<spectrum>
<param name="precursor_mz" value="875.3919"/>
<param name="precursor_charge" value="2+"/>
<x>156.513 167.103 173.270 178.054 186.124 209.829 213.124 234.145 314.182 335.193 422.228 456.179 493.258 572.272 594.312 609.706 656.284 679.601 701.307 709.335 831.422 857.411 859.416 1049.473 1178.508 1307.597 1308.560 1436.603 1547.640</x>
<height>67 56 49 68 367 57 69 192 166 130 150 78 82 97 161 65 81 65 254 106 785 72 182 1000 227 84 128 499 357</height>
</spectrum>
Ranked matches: {"(cam)-KQEEEPQDDTASTSK": 0.90}
Modifications: carbamidomethylation on the N-terminus; Chemical formula: C69H112N20O33; Calculated mass: 1748.7701 Da; Protein match: Nucleolar RNA helicase 2 (Ddx21, Q9JIK5); Organism: Mus musculus; Observed mass: 1748.769 Da; Residues whose order the peaks leave open: P6-D8, S14-K15
Peak annotations: b(1) (186.12), y(2) (234.15), b(2) (314.18), y(3) (335.19), y(4) (422.23), y(5) (493.26), b(4) (572.27), y(6) (594.31), b(5) (701.31), y(7) (709.34), y(10) (1049.47), y(11) (1178.51), y(13) (1436.60), y(14)-NH3 (1547.64)

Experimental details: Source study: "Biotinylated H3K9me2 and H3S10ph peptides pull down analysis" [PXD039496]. Species of origin: Mus musculus. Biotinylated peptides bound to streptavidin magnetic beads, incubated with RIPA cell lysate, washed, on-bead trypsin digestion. Conditions of this sample: strain: EGFP-SSC cell line; material: spermatogonial stem cell lysate; treatment: H3K9me2 peptide bait; time: 48 h differentiation co-culture; extract: biotin-streptavidin peptide pull-down, on-bead digest. Cleavage enzyme: trypsin. The mass spectrometer used for acquisition was Orbitrap Fusion Lumos. Note that fragments of known charge are reported as if singly charged.